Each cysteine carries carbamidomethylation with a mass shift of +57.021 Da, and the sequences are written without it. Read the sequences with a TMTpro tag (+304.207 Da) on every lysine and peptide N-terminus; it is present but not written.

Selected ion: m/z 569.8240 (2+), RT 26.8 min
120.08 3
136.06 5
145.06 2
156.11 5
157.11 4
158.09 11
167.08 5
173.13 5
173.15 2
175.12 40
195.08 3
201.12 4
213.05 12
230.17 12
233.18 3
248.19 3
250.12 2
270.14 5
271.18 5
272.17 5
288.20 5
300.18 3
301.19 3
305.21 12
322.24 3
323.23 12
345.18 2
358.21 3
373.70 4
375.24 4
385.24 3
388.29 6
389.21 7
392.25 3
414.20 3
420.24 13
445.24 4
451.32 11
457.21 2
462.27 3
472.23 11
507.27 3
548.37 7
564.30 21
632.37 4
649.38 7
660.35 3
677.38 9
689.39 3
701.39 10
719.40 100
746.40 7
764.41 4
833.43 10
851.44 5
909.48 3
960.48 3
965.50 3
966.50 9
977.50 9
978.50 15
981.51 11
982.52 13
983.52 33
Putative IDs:
- DSGSLSIR | 40%
- DSGSSLIR | 35%
Peak labels, assuming the first: 719.40 [y7], 175.12 [y1], 564.30 [b3], 420.24 [b1], 305.21 [whole tag], 158.09 [y1-17], 833.43 [b6-18], 701.39 [y7-18], 746.40 [b5-18], 851.44 [b6], 288.20 [y2], 173.13 [internal SL-28], 271.18 [y2-17], 764.41 [b5], 201.12 [internal SL], 632.37 [y6], 375.24 [y3], 157.11 [y1-18], 507.27 [b2], 392.25 [a1], 358.21 [y3-17], 345.18 [internal SGSL], 145.06 [internal SG]

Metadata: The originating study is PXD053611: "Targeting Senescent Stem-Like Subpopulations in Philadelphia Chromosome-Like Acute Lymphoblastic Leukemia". Taxon: Mus musculus. Experimental condition: run type: fraction series; material: leukemia cells from xenograft; health: CRLF2-rearranged Ph-like B-cell acute lymphoblastic leukemia; treatment: ruxolitinib in vivo; extract: TiO2 phosphopeptide enrichment; mixed channels: ruxolitinib 0, 3, 7, 28, 56 days in two xenograft models; fraction: 6. The proteins had been digested by trypsin. Data were collected with HCD fragmentation on Q Exactive HF.